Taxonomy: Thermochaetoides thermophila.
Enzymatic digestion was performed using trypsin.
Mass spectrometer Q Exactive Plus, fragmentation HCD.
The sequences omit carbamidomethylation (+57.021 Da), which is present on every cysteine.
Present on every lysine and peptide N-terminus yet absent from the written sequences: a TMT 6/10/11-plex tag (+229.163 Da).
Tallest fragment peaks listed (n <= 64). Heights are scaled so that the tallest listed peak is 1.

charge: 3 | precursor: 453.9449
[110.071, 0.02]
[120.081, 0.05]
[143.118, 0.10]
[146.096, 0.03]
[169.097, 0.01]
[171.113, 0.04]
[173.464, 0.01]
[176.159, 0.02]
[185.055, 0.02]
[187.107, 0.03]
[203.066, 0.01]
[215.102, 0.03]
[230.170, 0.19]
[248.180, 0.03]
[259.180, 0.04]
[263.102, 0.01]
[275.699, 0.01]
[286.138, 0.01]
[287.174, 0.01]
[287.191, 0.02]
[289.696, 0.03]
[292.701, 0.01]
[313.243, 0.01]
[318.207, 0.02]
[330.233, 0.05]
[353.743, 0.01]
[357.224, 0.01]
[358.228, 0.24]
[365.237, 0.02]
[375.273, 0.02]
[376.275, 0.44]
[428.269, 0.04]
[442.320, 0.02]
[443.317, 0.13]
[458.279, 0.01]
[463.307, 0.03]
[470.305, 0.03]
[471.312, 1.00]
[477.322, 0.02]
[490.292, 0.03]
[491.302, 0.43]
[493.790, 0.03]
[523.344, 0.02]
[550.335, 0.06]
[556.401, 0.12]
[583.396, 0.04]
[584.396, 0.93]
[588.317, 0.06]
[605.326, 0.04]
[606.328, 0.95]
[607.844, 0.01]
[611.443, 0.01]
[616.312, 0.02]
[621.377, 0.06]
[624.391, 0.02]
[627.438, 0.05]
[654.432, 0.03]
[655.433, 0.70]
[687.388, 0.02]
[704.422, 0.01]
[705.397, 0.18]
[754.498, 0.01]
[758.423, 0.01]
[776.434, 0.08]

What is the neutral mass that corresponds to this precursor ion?
(m/z − 1.00728) × 3 = 1358.813 Da.

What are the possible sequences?
GALIAVDDK
Estimated probability: 0.99

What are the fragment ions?
143.118,internal-AV-CO
171.113,internal-AV
187.107,internal-VD-CO
215.102,internal-VD
230.170,intact tag
286.138,internal-AVD
287.191,b1
330.233,a2
358.228,b2
376.275,y1
443.317,a3
471.312,b3
491.302,y2
556.401,a4
584.396,b4
588.317,y3-H2O
606.328,y3
627.438,a5
655.433,b5
687.388,y4-H2O
705.397,y4
754.498,b6
758.423,y5-H2O
776.434,y5

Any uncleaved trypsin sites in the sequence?
There are none.